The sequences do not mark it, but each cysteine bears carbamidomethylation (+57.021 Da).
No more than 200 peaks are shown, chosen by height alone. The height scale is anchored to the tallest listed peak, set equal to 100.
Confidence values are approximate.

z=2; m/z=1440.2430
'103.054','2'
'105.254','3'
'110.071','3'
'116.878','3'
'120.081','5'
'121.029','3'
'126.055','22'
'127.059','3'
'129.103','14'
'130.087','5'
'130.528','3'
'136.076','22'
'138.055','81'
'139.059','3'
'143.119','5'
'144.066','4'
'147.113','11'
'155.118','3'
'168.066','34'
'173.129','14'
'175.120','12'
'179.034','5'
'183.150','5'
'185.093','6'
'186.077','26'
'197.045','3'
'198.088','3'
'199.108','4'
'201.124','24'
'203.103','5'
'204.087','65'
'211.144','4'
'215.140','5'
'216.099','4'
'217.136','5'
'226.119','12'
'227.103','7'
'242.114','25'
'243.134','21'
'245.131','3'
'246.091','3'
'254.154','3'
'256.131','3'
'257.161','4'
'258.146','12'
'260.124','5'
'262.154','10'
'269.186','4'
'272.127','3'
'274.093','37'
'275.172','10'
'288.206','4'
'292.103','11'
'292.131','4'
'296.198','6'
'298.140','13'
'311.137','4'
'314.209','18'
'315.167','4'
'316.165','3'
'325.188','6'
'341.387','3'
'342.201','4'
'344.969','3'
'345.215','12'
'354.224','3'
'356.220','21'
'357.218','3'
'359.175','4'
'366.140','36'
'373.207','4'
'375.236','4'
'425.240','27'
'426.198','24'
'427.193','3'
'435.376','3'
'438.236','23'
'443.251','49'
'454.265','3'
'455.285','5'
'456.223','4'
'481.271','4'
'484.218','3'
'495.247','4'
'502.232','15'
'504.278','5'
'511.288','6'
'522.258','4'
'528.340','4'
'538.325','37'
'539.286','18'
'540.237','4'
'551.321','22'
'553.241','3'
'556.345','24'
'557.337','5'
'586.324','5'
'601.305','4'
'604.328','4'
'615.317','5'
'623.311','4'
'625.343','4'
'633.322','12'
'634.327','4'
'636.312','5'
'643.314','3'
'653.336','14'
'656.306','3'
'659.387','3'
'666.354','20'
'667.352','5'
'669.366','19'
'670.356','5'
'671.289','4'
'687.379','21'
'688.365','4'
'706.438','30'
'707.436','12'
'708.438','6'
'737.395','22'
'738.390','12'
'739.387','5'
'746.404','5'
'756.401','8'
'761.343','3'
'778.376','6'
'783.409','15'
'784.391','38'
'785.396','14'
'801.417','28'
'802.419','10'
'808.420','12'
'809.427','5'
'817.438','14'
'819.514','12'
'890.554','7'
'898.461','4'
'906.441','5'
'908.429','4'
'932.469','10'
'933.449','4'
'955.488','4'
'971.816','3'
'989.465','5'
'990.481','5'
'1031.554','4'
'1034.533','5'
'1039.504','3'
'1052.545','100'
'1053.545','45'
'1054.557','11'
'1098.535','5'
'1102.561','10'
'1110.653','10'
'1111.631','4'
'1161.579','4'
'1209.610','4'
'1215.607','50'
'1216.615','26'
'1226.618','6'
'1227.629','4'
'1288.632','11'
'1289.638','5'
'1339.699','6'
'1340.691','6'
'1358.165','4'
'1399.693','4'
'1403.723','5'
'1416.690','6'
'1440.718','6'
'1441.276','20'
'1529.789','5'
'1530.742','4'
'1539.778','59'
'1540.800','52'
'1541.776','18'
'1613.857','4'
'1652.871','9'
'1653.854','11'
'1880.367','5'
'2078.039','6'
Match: TVLELMNPEAQLPQVYPFAADLYQK picked at isotope +1
Conf.: probable, 90%
Not ruled out: nothing close
Modified residues: none | Elemental formula: C133H204N30O39S | Calculated monoisotopic mass: 2877.4623 Da | Source protein: Ras GTPase-activating-like protein IQGAP1 (IQGAP1, P46940) | Observed mass: 2878.471 Da (M+1 peak)
Identified fragments:
120.081	immonium F
129.103	y1-H2O
130.087	y1-NH3
136.076	immonium Y
147.113	y1
173.129	a2
183.150	LP-CO internal
199.108	PE-CO internal
201.124	b2
211.144	LP internal
215.140	LE-CO internal
217.136	LM-CO internal
226.119	PQ internal
227.103	PE internal
243.134	LE internal
245.131	LM internal
246.091	MN internal
257.161	y2-H2O
258.146	y2-NH3
275.172	y2
292.131	YQ internal
296.198	b3-H2O
298.140	PEA internal
314.209	b3
316.165	PFA internal
325.188	PQV internal
342.201	VLE internal
356.220	LEL internal
359.175	LMN internal
425.240	b4-H2O
426.198	PEAQ internal
438.236	y3
443.251	b4
455.285	VLEL internal
502.232	PFAAD internal
528.340	a5
538.325	b5-H2O
539.286	PEAQL internal
551.321	y4
556.345	b5
615.317	PFAADL internal
666.354	y5
667.352	y5 13C
669.366	b6-H2O
687.379	b6
737.395	y6
783.409	b7-H2O
784.391	b7-NH3
785.396	b7-NH3 13C
801.417	b7
802.419	b7 13C
808.420	y7
809.427	y7 13C
898.461	b8
955.488	y8
1034.533	y9-H2O
1052.545	y9
1053.545	y9 13C
1054.557	y9 13C2
1209.610	y21-H2O(2+)
1215.607	y10
1216.615	y10 13C
1226.618	b11
1227.629	b11 13C
1339.699	b12
1340.691	b12 13C
1539.778	y13
1652.871	y14
2078.039	y18

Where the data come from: Species: Homo sapiens. Recorded for this sample: material: cell line; strain: PEO1. Enzyme used for proteolysis: trypsin. The experiment used HCD for fragmentation.